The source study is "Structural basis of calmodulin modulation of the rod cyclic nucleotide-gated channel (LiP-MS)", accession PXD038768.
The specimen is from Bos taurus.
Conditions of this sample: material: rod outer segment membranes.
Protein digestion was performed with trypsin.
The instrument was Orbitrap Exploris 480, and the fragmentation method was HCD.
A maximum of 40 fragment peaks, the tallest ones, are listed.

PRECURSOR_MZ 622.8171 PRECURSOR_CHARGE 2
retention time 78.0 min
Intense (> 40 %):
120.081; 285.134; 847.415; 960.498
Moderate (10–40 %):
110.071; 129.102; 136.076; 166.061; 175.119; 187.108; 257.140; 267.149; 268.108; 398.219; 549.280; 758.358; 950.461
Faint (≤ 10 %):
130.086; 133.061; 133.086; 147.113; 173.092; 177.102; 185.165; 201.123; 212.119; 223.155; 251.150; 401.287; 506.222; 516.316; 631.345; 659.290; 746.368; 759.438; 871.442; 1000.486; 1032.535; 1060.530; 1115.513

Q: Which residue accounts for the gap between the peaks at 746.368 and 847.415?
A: With a residue mass of 101.048, threonine (T) matches the gap of 101.047.

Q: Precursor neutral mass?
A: The value is 1243.620 Da, the product of (m/z − 1.00728) and 2.

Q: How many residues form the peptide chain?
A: Its length is 10 residues.

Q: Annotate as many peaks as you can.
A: 110.071 Imm-H | 120.081 Imm-F | 175.119 y(1) | 223.155 int. HL-CO | 251.150 int. HL | 257.140 a(2) | 285.134 b(2) | 398.219 b(3) | 401.287 y(3) | 516.316 y(4) | 549.280 y(9)^2 | 631.345 y(5) | 746.368 y(6) | 847.415 y(7) | 960.498 y(8)

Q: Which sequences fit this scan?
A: FHLTDDDLLR - 0.99